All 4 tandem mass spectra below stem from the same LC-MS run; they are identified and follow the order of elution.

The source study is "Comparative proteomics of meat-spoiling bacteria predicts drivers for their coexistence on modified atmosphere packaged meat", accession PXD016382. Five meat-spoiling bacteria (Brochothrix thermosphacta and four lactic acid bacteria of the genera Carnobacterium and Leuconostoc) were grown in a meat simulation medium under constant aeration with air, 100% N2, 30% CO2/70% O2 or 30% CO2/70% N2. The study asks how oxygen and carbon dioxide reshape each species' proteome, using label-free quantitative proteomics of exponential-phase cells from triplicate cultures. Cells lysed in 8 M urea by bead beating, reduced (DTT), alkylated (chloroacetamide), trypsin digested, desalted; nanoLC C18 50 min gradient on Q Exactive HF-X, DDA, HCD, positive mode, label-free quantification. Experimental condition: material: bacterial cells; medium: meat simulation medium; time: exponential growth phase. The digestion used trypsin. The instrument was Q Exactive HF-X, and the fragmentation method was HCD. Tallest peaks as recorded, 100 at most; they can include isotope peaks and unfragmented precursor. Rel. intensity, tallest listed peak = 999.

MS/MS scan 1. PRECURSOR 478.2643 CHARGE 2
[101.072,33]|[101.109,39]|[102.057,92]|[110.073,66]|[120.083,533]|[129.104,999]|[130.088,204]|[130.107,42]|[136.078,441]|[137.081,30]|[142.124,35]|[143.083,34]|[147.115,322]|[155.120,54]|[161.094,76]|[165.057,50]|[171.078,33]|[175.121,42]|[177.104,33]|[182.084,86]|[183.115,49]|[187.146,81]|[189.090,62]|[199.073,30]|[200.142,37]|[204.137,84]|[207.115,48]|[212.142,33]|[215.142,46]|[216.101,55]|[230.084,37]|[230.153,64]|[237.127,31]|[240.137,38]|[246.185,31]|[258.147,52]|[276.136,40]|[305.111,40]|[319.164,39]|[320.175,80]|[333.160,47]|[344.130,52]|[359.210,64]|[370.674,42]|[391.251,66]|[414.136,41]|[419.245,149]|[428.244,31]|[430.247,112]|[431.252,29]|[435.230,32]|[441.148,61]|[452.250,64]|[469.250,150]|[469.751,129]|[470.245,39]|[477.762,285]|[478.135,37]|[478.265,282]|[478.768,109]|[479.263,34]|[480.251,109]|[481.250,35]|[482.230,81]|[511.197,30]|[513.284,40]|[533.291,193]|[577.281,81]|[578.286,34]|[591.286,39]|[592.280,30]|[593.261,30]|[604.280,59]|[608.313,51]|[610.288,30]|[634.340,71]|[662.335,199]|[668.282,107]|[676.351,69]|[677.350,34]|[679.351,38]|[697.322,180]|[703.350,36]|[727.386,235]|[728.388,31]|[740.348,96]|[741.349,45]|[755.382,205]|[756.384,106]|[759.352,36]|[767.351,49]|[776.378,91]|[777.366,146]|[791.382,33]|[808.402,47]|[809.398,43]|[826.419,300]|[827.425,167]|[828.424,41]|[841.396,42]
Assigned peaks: 147.115: y1, 480.251: y4, 608.313: y5, 755.382: y6, 826.419: y7, 200.142: b2, 808.402: b7, 129.104: y1-H2O, 130.088: y1-NH3, 258.147: y2-H2O, 591.286: y5-NH3, 183.115: b2-NH3, 662.335: b6-NH3, 791.382: b7-NH3, 101.109: a1, 469.250: precursor-NH3++, 477.762: precursor++, 333.160: internal FQG, 101.072: imm. Q, 102.057: imm. E, 120.083: imm. F, 130.107: y1-H2O M+1, 469.751: precursor-NH3++ M+1, 478.265: precursor++ M+1, 478.768: precursor++ M+2, 756.384: y6 M+1, 809.398: b7 M+1, 827.425: y7 M+1, 828.424: y7 M+2
First choice: KAFQGFEK with an M+1 precursor (confidence 0.99)
Monoisotopic mass: 953.4971 Da | Neutral mass: 954.514 Da (M+1 peak)

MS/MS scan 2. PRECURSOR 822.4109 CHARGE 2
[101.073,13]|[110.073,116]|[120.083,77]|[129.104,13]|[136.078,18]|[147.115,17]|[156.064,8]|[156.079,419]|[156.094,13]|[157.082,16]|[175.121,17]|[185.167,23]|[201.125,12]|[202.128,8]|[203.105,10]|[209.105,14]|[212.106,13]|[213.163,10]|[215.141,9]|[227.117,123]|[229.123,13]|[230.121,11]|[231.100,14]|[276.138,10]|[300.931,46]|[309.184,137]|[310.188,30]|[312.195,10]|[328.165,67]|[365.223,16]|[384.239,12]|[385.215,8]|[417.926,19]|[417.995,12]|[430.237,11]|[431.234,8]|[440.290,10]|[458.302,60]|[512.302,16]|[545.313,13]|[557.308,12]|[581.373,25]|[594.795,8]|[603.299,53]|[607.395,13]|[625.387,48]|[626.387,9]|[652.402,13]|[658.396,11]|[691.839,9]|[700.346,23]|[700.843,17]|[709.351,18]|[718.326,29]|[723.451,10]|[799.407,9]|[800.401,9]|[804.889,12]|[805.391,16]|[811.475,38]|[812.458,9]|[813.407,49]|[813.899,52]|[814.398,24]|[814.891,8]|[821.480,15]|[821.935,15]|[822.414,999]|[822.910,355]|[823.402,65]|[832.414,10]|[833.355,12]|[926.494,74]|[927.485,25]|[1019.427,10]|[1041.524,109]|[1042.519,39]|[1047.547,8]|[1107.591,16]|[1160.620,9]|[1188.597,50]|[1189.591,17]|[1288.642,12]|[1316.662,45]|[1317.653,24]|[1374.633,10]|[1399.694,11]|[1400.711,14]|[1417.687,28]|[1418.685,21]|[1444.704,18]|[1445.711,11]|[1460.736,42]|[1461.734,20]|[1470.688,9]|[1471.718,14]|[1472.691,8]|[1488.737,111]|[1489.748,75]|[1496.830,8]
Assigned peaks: 156.079: y1, 227.117: y2, 328.165: y3, 603.299: y5, 718.326: y6, 833.355: y7, 1019.427: y8, 384.239: b3, 512.302: b4, 625.387: b5, 811.475: b6, 926.494: b7, 1041.524: b8, 1188.597: b9, 594.795: b9++, 1316.662: b10, 1417.687: b11, 709.351: b11++, 1488.737: b12, 209.105: y2-H2O, 1470.688: y12-NH3, 1399.694: b11-H2O, 700.346: b11-H2O++, 1471.718: b12-NH3, 813.407: precursor-H2O++, 813.899: precursor-NH3++, 822.414: precursor++, 276.138: internal FQ, 101.073: imm. Q, 110.073: imm. H, 120.083: imm. F, 157.082: y1 M+1, 626.387: b5 M+1, 700.843: b11-H2O++ M+1, 814.398: precursor-NH3++ M+1, 822.910: precursor++ M+1, 1042.519: b8 M+1, 1189.591: b9 M+1, 1418.685: b11 M+1, 1489.748: b12 M+1
First choice: RVQQLWDDFQTAH (confidence 0.99)
Monoisotopic mass: 1642.7852 Da | Neutral mass: 1642.807 Da

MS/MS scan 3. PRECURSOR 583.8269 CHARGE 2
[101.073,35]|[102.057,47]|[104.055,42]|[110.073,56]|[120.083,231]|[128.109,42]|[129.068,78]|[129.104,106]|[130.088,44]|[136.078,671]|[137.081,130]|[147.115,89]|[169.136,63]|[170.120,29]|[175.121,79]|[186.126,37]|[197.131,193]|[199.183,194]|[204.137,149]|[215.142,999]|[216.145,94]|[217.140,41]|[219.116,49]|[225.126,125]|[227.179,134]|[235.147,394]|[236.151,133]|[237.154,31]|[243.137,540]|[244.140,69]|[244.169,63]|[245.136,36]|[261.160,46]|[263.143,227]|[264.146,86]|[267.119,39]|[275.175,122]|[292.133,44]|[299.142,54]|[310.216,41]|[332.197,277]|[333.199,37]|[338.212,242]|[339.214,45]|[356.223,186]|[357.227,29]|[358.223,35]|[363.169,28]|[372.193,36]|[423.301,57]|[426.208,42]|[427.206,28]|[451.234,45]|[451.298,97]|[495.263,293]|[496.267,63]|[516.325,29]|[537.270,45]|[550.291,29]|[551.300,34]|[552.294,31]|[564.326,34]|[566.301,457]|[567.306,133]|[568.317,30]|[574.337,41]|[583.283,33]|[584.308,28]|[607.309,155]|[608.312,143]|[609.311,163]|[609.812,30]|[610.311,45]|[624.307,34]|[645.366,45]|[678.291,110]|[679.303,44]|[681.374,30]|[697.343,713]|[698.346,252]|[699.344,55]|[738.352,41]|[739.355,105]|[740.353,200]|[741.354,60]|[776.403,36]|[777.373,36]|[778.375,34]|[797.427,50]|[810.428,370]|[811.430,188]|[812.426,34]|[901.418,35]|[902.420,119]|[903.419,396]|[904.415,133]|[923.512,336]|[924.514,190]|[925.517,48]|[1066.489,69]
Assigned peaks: 147.115: y1, 204.137: y2, 275.175: y3, 332.197: y4, 495.263: y5, 566.301: y6, 697.343: y7, 810.428: y8, 923.512: y9, 243.137: b2, 356.223: b3, 129.104: y1-H2O, 130.088: y1-NH3, 186.126: y2-H2O, 225.126: b2-H2O, 338.212: b3-H2O, 451.298: b4-H2O, 102.057: a1, 215.142: a2, 101.073: internal GA-CO, 129.068: internal GA, 199.183: internal IL-CO, 217.140: internal LM-CO, 227.179: internal IL, 245.136: internal LM, 292.133: internal AYG, 358.223: internal LLM, 363.169: internal AYGA, 104.055: imm. M, 136.078: imm. Y, 137.081: imm. Y M+1, 216.145: a2 M+1, 244.140: b2 M+1, 333.199: y4 M+1, 339.214: b3-H2O M+1, 357.227: b3 M+1, 496.267: y5 M+1, 567.306: y6 M+1, 698.346: y7 M+1, 699.344: y7 M+2, 811.430: y8 M+1, 924.514: y9 M+1, 925.517: y9 M+2
First choice: EILLMAYGAGK with an M+1 precursor (confidence 0.99)
Monoisotopic mass: 1164.6213 Da | Neutral mass: 1165.639 Da (M+1 peak)

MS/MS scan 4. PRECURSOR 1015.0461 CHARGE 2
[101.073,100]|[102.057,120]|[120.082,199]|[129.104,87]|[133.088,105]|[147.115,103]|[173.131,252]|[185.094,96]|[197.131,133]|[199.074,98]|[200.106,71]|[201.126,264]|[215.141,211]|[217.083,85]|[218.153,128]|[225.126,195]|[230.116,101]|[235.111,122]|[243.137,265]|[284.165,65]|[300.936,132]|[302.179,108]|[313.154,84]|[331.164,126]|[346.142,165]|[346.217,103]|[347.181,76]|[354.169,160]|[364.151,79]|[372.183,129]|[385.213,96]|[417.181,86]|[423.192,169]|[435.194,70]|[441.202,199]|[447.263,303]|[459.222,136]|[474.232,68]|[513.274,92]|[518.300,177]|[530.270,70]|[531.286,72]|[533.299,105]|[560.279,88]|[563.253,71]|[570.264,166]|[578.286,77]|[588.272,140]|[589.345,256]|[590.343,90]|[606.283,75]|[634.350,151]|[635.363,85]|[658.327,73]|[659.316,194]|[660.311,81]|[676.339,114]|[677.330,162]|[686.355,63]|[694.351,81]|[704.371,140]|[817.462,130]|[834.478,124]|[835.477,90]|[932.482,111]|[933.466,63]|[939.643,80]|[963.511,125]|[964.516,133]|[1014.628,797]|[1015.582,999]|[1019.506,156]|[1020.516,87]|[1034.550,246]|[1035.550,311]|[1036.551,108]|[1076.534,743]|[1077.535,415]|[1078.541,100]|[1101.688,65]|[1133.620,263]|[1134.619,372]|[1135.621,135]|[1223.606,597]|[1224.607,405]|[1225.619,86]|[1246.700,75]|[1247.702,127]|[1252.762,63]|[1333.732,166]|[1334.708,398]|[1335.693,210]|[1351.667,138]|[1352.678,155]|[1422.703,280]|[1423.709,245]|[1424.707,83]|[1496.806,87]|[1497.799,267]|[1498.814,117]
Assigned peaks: 147.115: y1, 533.299: y5, 634.350: y6, 963.511: y9, 1034.550: y10, 1133.620: y11, 1246.700: y12, 1333.732: y13, 1496.806: y14, 201.126: b2, 302.179: b3, 531.286: b5, 694.351: b6, 129.104: y1-H2O, 284.165: b3-H2O, 385.213: b4-H2O, 513.274: b5-H2O, 676.339: b6-H2O, 677.330: b6-NH3, 173.131: a2, 101.073: imm. Q, 102.057: imm. E, 964.516: y9 M+1, 1035.550: y10 M+1, 1036.551: y10 M+2, 1134.619: y11 M+1, 1135.621: y11 M+2, 1247.702: y12 M+1, 1497.799: y14 M+1, 1498.814: y14 M+2
First choice: TVTTQYSIVAESITGSLEK with an M+2 precursor (confidence 0.99)
Monoisotopic mass: 2026.0470 Da | Neutral mass: 2028.078 Da (M+2 peak)